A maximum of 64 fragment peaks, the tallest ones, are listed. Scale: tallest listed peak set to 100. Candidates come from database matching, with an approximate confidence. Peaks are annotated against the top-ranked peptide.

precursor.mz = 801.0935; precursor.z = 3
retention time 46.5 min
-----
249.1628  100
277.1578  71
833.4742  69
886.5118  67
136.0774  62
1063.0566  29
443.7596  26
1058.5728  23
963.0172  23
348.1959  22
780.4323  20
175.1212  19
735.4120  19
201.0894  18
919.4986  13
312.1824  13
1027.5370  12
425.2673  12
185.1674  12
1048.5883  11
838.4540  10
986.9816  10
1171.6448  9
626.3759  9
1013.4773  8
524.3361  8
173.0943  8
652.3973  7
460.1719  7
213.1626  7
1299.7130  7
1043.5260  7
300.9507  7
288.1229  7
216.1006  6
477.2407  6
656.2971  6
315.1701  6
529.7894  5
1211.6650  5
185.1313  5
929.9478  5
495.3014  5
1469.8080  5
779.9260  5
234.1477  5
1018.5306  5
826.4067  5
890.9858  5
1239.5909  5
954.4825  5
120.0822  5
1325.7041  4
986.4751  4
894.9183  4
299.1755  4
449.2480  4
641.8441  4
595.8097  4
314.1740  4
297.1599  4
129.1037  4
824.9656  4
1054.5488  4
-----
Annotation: 136.0774 is Y immonium, 173.0943 is int AE-CO, 175.1212 is y1, 185.1313 is int LA, 185.1674 is int VI-CO, 201.0894 is int AE, 213.1626 is int VI, 249.1628 is a2, 277.1578 is b2, 288.1229 is int AES, 299.1755 is int GLQ, 312.1824 is y2, 314.1740 is int LAE, 348.1959 is b3, 425.2673 is y3, 443.7596 is y7^2, 449.2480 is a4, 477.2407 is b4, 495.3014 is int PVGLQ, 524.3361 is y4, 529.7894 is y9^2, 641.8441 is y11-NH3^2, 652.3973 is y5, 735.4120 is y13^2, 824.9656 is y15-NH3^2, 833.4742 is y15^2, 886.5118 is y7, 890.9858 is y16^2, 919.4986 is y17^2, 963.0172 is y18^2, 1018.5306 is y19-H2O^2, 1027.5370 is y19^2, 1054.5488 is y20-NH3^2, 1063.0566 is y20^2, 1171.6448 is y10, 1299.7130 is y11, 1469.8080 is y13
Match: YLAESGDPVGLQIGDPHQVIHR
Certainty: very high
Modifications: none; Elemental formula: C106H165N31O33; Monoisotopic mass: 2400.2186 Da; Precursor mass error: +16.7 ppm; Intensity explained: 78%; Bond coverage: 16 of 21; Source protein: GTP cyclohydrolase 1 type 2 homolog (KII88_06235, A0AB35G0B5); Order not fixed by the main ion series: Y1-L2, P8-V9, G10-L11, G14-D15, P16-H17

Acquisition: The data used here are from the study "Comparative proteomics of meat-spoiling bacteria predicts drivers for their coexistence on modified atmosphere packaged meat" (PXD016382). Sample conditions: material: bacterial cells; medium: meat simulation medium; time: exponential growth phase. Digest: trypsin. The spectra come from Q Exactive HF-X, and fragmentation was by HCD.